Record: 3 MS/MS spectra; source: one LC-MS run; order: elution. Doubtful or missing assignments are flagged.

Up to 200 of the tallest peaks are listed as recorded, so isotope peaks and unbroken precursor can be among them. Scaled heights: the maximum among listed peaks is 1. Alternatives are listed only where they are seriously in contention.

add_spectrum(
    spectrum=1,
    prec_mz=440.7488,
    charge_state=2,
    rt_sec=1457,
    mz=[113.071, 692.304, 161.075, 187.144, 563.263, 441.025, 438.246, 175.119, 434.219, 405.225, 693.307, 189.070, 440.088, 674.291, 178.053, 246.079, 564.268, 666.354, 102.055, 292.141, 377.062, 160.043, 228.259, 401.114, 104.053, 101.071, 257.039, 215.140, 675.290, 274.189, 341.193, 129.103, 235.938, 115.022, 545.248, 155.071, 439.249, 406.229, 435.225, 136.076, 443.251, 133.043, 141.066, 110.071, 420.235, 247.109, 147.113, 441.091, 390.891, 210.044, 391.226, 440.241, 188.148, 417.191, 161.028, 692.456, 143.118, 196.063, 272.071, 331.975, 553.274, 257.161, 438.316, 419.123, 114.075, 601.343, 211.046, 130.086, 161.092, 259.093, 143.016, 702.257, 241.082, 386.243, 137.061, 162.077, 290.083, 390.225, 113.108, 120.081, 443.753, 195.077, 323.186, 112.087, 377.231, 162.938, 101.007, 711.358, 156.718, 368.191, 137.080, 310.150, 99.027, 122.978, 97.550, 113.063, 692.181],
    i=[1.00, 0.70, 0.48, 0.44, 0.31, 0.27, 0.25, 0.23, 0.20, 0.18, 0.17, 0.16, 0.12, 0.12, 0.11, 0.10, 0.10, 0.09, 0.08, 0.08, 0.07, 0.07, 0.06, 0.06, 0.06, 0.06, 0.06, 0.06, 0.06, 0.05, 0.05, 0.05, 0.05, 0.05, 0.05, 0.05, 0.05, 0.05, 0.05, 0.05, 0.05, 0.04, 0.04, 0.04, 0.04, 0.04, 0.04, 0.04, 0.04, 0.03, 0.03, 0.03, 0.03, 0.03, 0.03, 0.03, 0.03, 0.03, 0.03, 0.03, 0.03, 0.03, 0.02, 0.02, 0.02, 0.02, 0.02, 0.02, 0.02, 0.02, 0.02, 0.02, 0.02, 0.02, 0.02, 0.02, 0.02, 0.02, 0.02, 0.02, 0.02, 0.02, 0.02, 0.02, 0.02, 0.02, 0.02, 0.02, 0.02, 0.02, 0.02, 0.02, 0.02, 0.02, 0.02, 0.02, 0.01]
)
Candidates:
1) TIIDPH(cam)K (confidence 75%)
Assigned peaks:
ion	m/z
Imm-H	110.071
y1-18	129.103
y1-17	130.086
y1	147.113
a2	187.144
a2+i	188.148
b2	215.140
y2-18	323.186
y2	341.193
y6^2	390.225
y3-18	420.235
y3	438.246
y3+i	439.249
b4	443.251
y4	553.274
y5	666.354

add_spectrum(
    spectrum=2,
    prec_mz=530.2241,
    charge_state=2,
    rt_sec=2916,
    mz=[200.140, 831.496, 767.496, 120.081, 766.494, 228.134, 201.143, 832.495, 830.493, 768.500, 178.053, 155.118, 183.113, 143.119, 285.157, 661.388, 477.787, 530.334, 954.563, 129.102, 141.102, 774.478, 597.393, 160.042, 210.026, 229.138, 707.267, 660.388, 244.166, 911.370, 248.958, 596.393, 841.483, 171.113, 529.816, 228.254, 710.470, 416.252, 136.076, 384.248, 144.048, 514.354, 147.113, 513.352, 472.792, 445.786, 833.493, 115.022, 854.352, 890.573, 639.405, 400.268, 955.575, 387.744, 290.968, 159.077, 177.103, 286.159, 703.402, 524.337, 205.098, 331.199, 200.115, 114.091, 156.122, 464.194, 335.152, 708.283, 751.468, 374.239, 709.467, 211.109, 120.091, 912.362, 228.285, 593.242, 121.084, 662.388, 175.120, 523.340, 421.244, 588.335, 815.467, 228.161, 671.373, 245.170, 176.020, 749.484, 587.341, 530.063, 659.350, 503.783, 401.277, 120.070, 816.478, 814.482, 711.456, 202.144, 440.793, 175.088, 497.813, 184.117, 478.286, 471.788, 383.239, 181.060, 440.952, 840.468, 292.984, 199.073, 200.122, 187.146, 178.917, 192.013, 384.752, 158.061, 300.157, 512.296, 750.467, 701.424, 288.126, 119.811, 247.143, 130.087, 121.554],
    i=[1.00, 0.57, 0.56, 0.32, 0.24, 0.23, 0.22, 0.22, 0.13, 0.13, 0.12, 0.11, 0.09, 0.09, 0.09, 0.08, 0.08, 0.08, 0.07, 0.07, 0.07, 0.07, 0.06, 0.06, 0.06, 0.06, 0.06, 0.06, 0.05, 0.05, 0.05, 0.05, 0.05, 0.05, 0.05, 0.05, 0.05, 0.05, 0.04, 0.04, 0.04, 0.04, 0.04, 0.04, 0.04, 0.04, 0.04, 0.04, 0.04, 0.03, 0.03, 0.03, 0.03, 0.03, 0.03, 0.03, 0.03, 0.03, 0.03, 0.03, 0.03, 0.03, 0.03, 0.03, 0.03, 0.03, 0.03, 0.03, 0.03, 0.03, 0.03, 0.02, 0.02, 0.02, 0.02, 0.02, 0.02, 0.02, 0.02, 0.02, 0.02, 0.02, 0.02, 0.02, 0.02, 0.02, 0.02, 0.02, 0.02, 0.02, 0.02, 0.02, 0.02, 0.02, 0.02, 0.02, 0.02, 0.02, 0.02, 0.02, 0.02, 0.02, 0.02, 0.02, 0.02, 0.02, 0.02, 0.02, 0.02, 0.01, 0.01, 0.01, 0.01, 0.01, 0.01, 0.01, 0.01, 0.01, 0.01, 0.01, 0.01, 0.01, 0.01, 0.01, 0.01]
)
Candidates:
1) FGFNEEC(cam)R via the M+1 peak (confidence 85%)
Intensity explained: 8%
Assigned peaks:
ion	m/z
Imm-F	120.081
Imm-F+i	121.084
y1	175.120
a2	177.103
b2	205.098
y2	335.152
y3	464.194
y4	593.242
y6	854.352
y7	911.370

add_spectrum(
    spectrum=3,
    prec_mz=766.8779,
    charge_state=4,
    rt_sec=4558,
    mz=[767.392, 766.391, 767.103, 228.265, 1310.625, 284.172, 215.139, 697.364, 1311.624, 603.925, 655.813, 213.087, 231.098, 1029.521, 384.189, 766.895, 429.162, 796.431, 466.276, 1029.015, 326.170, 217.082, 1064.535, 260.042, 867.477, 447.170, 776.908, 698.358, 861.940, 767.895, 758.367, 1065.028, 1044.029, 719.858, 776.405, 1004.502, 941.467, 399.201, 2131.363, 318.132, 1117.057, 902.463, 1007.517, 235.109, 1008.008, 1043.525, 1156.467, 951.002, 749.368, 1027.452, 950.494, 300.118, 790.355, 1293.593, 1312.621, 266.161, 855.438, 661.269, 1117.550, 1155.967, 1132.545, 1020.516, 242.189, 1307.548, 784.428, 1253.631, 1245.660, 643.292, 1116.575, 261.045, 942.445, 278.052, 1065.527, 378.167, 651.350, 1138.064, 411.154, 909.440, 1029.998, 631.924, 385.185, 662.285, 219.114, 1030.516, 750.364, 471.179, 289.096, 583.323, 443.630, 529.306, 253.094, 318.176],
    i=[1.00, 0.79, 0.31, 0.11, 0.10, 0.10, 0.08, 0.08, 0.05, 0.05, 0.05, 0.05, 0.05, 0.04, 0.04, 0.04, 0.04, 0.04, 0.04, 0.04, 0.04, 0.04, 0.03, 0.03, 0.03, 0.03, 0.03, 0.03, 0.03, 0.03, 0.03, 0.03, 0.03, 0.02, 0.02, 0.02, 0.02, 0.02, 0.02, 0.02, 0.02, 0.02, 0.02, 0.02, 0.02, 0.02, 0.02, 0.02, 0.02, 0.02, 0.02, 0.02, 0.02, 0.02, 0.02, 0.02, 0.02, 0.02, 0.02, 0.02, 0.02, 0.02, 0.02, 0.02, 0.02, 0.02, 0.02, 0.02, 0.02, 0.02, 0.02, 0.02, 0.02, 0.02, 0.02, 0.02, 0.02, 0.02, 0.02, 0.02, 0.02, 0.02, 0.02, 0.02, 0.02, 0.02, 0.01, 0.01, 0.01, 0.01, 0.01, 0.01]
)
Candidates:
1) ITESETEFANGYK(carb)LKPDC(cam)AAVNAIDHK (confidence 70%)
Assigned peaks:
ion	m/z
b2	215.139
y2-18	266.161
y2	284.172
internal TES-18	300.118
internal TES	318.132
b3-18	326.170
internal TEF	378.167
y3	399.201
internal TESE	447.170
y5	583.323
b6-18	643.292
y12^2	655.813
y6	697.364
y13^2	719.858
y14^2	776.405
y14^2+i	776.908
b7	790.355
y7	796.431
y15^2	861.940
y8	867.477
y18-17^2	1020.516
y18^2	1029.015
y18^2+i	1029.521
y19^2	1064.535
y19^2+i	1065.028
y19^2+2i	1065.527
y20^2	1138.064
y12-17	1293.593
y12	1310.625
y12+i	1311.624
y12+2i	1312.621

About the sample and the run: The sample was sourced from Temnothorax nylanderi. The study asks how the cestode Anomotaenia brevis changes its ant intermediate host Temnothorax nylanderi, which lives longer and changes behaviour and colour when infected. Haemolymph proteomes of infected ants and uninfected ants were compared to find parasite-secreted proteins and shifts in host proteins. Haemolymph in ammonium bicarbonate, reduced (DTT), alkylated (iodoacetamide), LysC/trypsin digested, C18 StageTip; nanoLC 50 cm C18, 90 min gradient, Orbitrap Exploris 480 Top20 DDA with HCD. For digestion, trypsin was used. Ions fragmented via HCD.